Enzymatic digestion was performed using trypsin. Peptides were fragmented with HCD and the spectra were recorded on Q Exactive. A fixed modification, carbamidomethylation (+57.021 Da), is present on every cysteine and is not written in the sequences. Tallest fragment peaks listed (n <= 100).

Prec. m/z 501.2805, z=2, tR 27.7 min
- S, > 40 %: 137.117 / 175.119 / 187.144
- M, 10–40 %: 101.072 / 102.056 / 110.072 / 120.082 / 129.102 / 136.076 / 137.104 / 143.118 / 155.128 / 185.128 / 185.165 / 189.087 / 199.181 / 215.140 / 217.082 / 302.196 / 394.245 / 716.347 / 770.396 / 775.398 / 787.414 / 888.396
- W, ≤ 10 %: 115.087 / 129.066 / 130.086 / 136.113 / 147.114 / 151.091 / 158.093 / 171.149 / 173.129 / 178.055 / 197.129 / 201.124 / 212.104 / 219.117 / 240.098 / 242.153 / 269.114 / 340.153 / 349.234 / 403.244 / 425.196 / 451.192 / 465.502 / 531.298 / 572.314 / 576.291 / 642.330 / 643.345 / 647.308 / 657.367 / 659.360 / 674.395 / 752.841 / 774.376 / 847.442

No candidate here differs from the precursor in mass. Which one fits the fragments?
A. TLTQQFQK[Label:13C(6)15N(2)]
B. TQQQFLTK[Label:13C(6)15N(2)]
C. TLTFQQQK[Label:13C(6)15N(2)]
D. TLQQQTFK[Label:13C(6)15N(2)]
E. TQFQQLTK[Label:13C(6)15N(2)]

D fits best. b and y ions matched: 5 for A, 2 for B, 4 for C, 8 for D and 2 for E.

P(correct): 0.99
Identified fragments: 101.072 [imm(Q)] | 120.082 [imm(F)] | 137.117 [y(1)-H2O] | 155.128 [y(1)] | 187.144 [a(2)] | 197.129 [b(2)-H2O] | 215.140 [b(2)] | 302.196 [y(2)] | 403.244 [y(3)] | 531.298 [y(4)] | 642.330 [y(5)-NH3] | 659.360 [y(5)] | 770.396 [y(6)-NH3] | 787.414 [y(6)] | 847.442 [b(7)]